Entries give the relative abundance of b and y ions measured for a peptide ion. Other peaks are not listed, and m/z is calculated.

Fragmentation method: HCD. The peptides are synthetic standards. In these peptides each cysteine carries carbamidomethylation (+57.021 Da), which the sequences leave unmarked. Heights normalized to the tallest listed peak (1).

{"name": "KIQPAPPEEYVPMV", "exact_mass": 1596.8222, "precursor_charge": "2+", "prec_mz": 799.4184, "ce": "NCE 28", "ms2": {"118.0863": [0.06, "y1"], "249.1267": [0.06, "y2"], "346.1795": [1.00, "y3"], "370.2449": [0.04, "b3"], "445.2479": [0.14, "y4"], "495.7664": [0.03, "b9^2"], "538.3348": [0.07, "b5"], "577.2980": [0.09, "b10^2"], "626.8323": [0.06, "b11^2"], "675.3586": [0.03, "b12^2"], "740.8788": [0.07, "b13^2"], "990.5255": [0.08, "b9"], "1060.5020": [0.05, "y9"], "1153.5887": [0.08, "b10"], "1252.6572": [0.56, "b11"]}}

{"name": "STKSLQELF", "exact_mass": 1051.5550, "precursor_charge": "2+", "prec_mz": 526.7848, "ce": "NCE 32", "ms2": {"166.0863": [1.00, "y1"], "189.0870": [0.10, "b2"], "279.1703": [0.15, "y2"], "317.1819": [0.04, "b3"], "323.1819": [0.05, "b6^2"], "387.7032": [0.06, "b7^2"], "404.2140": [0.04, "b4"], "517.2980": [0.07, "b5"], "645.3566": [0.17, "b6"], "774.3992": [0.60, "b7"], "864.4825": [0.05, "y7"], "887.4833": [0.11, "b8"]}}

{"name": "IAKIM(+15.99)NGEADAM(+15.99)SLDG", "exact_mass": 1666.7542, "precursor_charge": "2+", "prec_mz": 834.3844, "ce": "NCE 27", "ms2": {"185.1284": [0.34, "b2"], "191.0663": [0.77, "y2"], "304.1503": [0.53, "y3"], "313.2234": [0.41, "b3"], "391.1823": [0.41, "y4"], "426.3075": [0.37, "b4"], "530.2606": [0.50, "b10^2"], "538.2177": [0.31, "y5"], "565.7792": [0.77, "b11^2"], "573.3429": [0.57, "b5"], "609.2549": [0.26, "y6"], "639.2969": [1.00, "b12^2"], "682.8129": [0.88, "b13^2"], "687.3858": [0.40, "b6"], "739.3549": [0.26, "b14^2"], "796.8683": [0.79, "b15^2"], "873.4499": [0.69, "b8"], "944.4870": [0.65, "b9"], "1059.5139": [0.96, "b10"], "1130.5510": [0.88, "b11"], "1277.5864": [0.93, "b12"], "1364.6184": [0.40, "b13"]}}

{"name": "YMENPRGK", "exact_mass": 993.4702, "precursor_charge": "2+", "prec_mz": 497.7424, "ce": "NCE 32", "ms2": {"147.1128": [0.13, "y1"], "295.1111": [0.21, "b2"], "416.2107": [0.13, "y7^2"], "424.1537": [0.03, "b3"], "457.2881": [0.28, "y4"], "571.3311": [0.34, "y5"], "700.3737": [1.00, "y6"], "831.4141": [0.39, "y7"]}}

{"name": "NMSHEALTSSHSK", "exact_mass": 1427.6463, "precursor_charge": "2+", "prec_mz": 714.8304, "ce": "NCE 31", "ms2": {"147.1128": [0.06, "y1"], "234.1448": [0.48, "y2"], "246.0907": [0.46, "b2"], "333.1227": [0.13, "b3"], "371.2037": [0.30, "y3"], "458.2358": [0.19, "y4"], "470.1816": [0.24, "b4"], "545.2678": [0.26, "y5"], "548.7727": [0.79, "y10^2"], "592.2888": [1.00, "y11^2"], "598.2617": [0.15, "b11^2"], "599.2242": [0.51, "b5"], "641.7776": [0.25, "b12^2"], "646.3155": [0.53, "y6"], "657.8090": [0.22, "y12^2"], "670.2614": [0.34, "b6"], "759.3995": [0.44, "y7"], "783.3454": [0.28, "b7"], "830.4366": [0.96, "y8"], "884.3931": [0.09, "b8"], "959.4792": [0.95, "y9"], "1058.4572": [0.07, "b10"], "1096.5382": [0.51, "y10"], "1183.5702": [0.52, "y11"], "1195.5160": [0.05, "b11"]}}

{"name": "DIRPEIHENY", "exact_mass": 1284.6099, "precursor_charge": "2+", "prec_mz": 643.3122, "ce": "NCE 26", "ms2": {"182.0812": [0.16, "y1"], "296.1241": [0.14, "y2"], "385.2194": [0.12, "b3"], "425.1667": [0.07, "y3"], "431.2325": [0.27, "b7^2"], "495.7538": [0.74, "b8^2"], "529.2567": [0.05, "y8^2"], "552.7753": [1.00, "b9^2"], "585.7988": [0.80, "y9^2"], "611.3148": [0.21, "b5"], "675.3097": [0.07, "y5"], "724.3988": [0.31, "b6"], "861.4577": [0.40, "b7"], "901.4050": [0.13, "y7"], "990.5003": [0.28, "b8"]}}

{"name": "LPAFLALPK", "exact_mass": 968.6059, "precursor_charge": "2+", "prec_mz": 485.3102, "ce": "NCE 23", "ms2": {"147.1128": [0.02, "y1"], "211.1441": [0.10, "b2"], "244.1656": [0.07, "y2"], "282.1812": [0.03, "b3"], "357.2496": [0.01, "y3"], "380.2418": [0.01, "y7^2"], "428.2867": [0.02, "y4"], "428.7682": [1.00, "y8^2"], "541.3708": [0.04, "y5"], "542.3337": [0.01, "b5"], "613.3708": [0.04, "b6"], "688.4392": [0.04, "y6"], "726.4549": [0.02, "b7"], "759.4763": [0.16, "y7"], "856.5291": [0.09, "y8"]}}

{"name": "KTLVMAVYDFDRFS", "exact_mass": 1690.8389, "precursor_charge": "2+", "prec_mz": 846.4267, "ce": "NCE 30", "ms2": {"230.1499": [0.20, "b2"], "253.1183": [0.03, "y2"], "343.2340": [0.14, "b3"], "409.2194": [0.32, "y3"], "442.3024": [0.28, "b4"], "524.2463": [0.05, "y4"], "573.3429": [0.21, "b5"], "644.3800": [0.22, "b6"], "671.3148": [0.47, "y5"], "720.3712": [0.09, "b12^2"], "743.4484": [0.20, "b7"], "786.3417": [0.21, "y6"], "793.9054": [0.07, "b13^2"], "906.5117": [0.05, "b8"], "949.4050": [0.68, "y7"], "1021.5387": [0.07, "b9"], "1048.4734": [0.53, "y8"], "1119.5105": [0.81, "y9"], "1250.5510": [1.00, "y10"], "1283.6340": [0.02, "b11"], "1349.6195": [0.29, "y11"], "1462.7035": [0.14, "y12"], "1563.7512": [0.03, "y13"]}}

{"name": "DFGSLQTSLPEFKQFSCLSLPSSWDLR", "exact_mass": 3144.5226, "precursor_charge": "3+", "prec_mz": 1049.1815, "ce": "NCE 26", "ms2": {"175.1190": [0.06, "y1"], "263.1026": [0.10, "b2"], "288.2030": [0.23, "y2"], "320.1241": [0.07, "b3"], "403.2299": [0.03, "y3"], "407.1561": [0.14, "b4"], "430.7167": [0.06, "y7^2"], "487.2587": [0.02, "y8^2"], "520.2402": [0.09, "b5"], "589.3093": [0.02, "y4"], "648.2988": [0.09, "b6"], "676.3413": [0.04, "y5"], "749.3464": [0.08, "b7"], "763.3734": [0.03, "y6"], "836.3785": [0.04, "b8"], "860.4261": [1.00, "y7"], "863.4278": [0.03, "b15^2"], "912.4591": [0.06, "y15^2"], "949.4625": [0.10, "b9"], "973.5101": [0.13, "y8"], "985.9933": [0.03, "y16^2"], "1043.5011": [0.08, "b18^2"], "1050.5145": [0.50, "y17^2"], "1060.5422": [0.28, "y9"], "1099.0410": [0.34, "y18^2"], "1155.5830": [0.08, "y19^2"], "1173.6262": [0.08, "y10"], "1199.0990": [0.07, "y20^2"], "1249.6228": [0.11, "y21^2"], "1313.6521": [0.04, "y22^2"], "1333.6569": [0.05, "y11"], "1420.6890": [0.08, "y12"], "1567.7573": [0.03, "y13"], "1695.8159": [0.02, "y14"]}}